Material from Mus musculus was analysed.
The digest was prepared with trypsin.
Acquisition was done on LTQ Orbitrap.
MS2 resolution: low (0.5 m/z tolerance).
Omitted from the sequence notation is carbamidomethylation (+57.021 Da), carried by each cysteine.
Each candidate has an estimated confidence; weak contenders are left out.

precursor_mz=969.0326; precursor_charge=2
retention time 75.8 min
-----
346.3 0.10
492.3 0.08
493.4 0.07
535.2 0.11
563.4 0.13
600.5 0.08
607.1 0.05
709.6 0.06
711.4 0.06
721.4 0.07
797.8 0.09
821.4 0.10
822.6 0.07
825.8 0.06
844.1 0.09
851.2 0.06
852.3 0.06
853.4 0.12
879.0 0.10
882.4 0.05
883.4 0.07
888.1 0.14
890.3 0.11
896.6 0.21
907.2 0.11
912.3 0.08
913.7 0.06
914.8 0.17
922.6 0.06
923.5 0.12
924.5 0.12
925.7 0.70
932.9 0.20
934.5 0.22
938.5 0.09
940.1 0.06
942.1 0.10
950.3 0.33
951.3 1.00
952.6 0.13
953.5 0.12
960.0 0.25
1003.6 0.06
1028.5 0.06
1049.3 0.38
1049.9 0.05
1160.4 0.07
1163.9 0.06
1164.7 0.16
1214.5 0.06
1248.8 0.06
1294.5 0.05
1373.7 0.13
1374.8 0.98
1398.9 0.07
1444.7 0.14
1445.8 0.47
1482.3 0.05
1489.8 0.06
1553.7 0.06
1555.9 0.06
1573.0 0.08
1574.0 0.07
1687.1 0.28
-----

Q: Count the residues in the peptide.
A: A total of 17 residues.

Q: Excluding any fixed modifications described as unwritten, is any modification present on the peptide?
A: Yes, a heavy SILAC label on R17.

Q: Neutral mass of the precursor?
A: Multiplying (m/z − 1.00728) by 2 gives a neutral mass of 1936.051 Da.

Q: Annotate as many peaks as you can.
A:
mz,ion
934.5,y8
1049.3,y9
1164.7,y10
1374.8,y12
1445.8,y13
1687.1,y15
844.1,y15 2+
492.3,b4
563.4,b5
1003.6,b9
1444.7,b13
879.0,b16 2+
1555.9,y14-H2O
346.3,b3-H2O
535.2,a5
960.0,precursor-H2O 2+

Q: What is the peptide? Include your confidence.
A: HLLQAPLDDAQEILQAR[Label:13C(6)]
Est. probability: 99%
Runners-up: none

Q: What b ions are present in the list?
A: b4, b5, b9, b13 and b16.